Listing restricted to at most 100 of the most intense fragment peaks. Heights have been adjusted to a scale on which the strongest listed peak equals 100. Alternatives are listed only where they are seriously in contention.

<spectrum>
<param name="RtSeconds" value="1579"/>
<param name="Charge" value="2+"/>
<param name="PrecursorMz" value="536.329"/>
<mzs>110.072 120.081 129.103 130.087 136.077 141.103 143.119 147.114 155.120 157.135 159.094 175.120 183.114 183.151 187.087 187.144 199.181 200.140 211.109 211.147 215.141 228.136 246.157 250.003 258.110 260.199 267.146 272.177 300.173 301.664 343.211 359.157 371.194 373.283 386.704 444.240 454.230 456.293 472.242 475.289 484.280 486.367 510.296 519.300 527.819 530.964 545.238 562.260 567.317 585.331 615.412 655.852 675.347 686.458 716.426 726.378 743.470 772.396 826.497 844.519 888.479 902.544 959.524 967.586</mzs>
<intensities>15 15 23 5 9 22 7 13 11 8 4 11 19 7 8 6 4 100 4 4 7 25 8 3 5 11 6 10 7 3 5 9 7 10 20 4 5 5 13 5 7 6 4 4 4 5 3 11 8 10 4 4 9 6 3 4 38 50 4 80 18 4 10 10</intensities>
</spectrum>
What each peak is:
y1: 147.114
y2: 260.199
y3: 373.283
y4: 486.367
y5: 615.412
y7: 743.470
y8: 844.519
b2: 228.136
y1-H2O: 129.103
y1-NH3: 130.087
b2-NH3: 211.109
a2: 200.140
prec-NH3++: 527.819
int LT-CO: 187.144
int LT: 215.141
int GAE: 258.110
int TGAE: 359.157
int GAEI: 371.194
Plausible peptides:
1. NLTGAEILLK (prob. 0.99)
PTMs: none; Calculated mass: 1070.6336 Da; Matched intensity: 46%; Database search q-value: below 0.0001; From protein: Acetolactate synthase (DEACI_2331, A0A8S0WP40); Order not fixed by the main ion series: N1-L2, G4-A5

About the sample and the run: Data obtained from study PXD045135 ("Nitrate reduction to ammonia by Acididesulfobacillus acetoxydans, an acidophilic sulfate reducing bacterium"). The biological material was derived from Acididesulfobacillus acetoxydans. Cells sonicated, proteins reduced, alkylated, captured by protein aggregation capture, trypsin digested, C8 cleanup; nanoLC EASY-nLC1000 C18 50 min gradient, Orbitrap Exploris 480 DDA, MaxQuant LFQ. Conditions of this sample: strain: DSM 29876; material: cells; medium: anoxic basal medium with glycerol and yeast extract; time: mid-exponential phase; treatment: nitrate as electron acceptor (20 mM nitrate). Protease for the digest: trypsin. Mass spectrometer: Orbitrap Exploris 480. Fragmentation method: HCD.